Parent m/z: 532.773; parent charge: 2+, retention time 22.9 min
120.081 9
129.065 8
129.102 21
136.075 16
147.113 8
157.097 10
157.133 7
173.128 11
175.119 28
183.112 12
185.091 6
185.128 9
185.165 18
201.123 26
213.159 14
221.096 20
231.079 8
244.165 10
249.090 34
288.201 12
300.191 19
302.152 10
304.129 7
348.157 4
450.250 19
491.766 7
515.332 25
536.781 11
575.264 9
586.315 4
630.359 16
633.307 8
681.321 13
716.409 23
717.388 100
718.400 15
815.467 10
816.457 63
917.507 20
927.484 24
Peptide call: M[Oxidation]TVSDNILR, confident
PTMs: oxidation on M1; Elemental formula: C43H77N13O16S; Backbone bonds with an ion: 7 of 8; Stretches of unproven order: N6-I7
Matched peaks: y1 +R 175.119, y2 +L 288.201, y4 +NI 515.332, y5 +D 630.359, y6 +S 717.388, y7 +V 816.457, y8 +T 917.507, b2 +M[Oxidation]T 249.090, b3 +V 348.157, y8-H2O++ 450.250, b2-CH4SO 185.091, b2-H2O 231.079, a2 221.096, int TV-CO 173.128, int TV-H2O 183.112, int TV 201.123

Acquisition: Proteins were cut into peptides with trypsin. The experiment used HCD for fragmentation.